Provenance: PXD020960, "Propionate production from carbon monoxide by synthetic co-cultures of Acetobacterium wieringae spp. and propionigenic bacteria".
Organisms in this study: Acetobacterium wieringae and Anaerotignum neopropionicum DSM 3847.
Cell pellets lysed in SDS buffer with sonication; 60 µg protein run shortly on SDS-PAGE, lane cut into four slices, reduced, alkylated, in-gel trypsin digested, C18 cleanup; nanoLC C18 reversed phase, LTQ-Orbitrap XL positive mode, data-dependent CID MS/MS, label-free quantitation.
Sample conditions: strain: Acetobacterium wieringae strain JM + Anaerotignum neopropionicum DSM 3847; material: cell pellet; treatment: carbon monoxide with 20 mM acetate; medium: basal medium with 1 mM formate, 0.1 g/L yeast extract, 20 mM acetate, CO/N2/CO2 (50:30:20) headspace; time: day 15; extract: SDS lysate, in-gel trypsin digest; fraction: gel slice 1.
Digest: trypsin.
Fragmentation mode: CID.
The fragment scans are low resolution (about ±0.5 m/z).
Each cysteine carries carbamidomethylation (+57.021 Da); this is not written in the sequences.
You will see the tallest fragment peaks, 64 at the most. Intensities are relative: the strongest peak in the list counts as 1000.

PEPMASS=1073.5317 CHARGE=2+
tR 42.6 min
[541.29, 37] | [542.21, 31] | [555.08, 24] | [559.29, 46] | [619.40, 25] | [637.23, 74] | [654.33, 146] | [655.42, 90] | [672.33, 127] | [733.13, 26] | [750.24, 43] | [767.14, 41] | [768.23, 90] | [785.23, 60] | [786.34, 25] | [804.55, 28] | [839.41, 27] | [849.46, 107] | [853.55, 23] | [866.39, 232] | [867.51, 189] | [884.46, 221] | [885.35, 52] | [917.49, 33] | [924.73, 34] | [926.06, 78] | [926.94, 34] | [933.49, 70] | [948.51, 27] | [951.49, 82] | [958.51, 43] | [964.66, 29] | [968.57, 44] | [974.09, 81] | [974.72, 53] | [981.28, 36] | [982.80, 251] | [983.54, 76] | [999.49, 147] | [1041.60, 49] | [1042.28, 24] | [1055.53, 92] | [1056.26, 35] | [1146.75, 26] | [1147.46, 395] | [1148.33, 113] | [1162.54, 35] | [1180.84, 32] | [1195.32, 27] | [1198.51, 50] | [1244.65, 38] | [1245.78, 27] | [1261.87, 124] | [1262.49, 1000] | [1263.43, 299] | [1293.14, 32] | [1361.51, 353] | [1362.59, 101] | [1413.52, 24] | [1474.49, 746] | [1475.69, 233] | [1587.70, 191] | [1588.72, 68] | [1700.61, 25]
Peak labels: 1262.49 y11; 1474.49 y13; 1147.46 y10; 1361.51 y12; 1263.43 y11 iso1; 866.39 b8-H2O; 884.46 b8; 1587.70 y14; 999.49 b9; 654.33 b6-H2O; 672.33 b6; 1148.33 y10 iso1; 1362.59 y12 iso1; 768.23 b7-NH3; 951.49 y8; 974.09 b18-H2O++; 1588.72 y14 iso1; 885.35 b8 iso1; 559.29 b5; 958.51 y17++; 541.29 b5-H2O; 733.13 y6
Peptide call: TETNLILVDPVM(ox)ADHGELY, probability 0.90
Modified residues: oxidation on M12
Elemental formula: C94H148N22O33S
Bond coverage: 8 of 18
Observed mass: 2145.049 Da
Specificity: one end was not made by the enzyme
Order not shown by the fragments: T1-E2, T3-L5, P10-V11, M12-A13, D14-Y19